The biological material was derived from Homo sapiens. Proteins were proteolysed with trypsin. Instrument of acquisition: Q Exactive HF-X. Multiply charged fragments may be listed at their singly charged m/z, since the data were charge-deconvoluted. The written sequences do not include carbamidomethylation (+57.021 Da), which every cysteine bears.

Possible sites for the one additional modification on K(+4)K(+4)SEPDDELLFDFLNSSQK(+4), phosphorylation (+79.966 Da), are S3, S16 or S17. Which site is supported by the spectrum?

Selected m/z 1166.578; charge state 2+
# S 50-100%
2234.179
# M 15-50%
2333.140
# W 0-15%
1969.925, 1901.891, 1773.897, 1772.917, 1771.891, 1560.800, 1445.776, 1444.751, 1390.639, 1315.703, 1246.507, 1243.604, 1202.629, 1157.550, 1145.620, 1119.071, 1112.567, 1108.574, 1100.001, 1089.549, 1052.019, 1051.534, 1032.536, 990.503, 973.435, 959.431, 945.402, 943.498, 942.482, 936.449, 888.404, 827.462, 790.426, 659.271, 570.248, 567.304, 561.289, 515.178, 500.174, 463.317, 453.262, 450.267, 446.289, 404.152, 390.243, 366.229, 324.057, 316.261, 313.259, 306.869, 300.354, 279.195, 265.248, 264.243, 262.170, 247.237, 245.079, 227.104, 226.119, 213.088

Localization to S3 is in line with y7 at 827.462, y9 at 1089.549 and y15 at 1771.891; localization to S16 is not. Ion evidence (y7 at 827.462, y9 at 1089.549 and y15 at 1771.891) fits S3, not S17. The modification is located at S3, i.e. K(+4)K(+4)S(ph)EPDDELLFDFLNSSQK(+4).

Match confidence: 99%
Fragment assignments: b2-H2O = 247.24 | y2-NH3 = 262.17 | b2 = 265.25 | y2 = 279.20 | y3 = 366.23 | y4 = 453.26 | b4-H3PO4 = 463.32 | b4 = 561.29 | y5 = 567.30 | b7-H3PO4 = 790.43 | y7 = 827.46 | b7 = 888.40 | y8 = 942.48 | b9-H3PO4 = 1032.54 | y18-H3PO4²⁺ = 1051.53 | y9 = 1089.55 | b10-H3PO4 = 1145.62 | parent-H2O²⁺ = 1157.55 | y10 = 1202.63 | b10 = 1243.60 | y11 = 1315.70 | y12 = 1444.75 | y15 = 1771.89 | y17-H3PO4 = 1969.93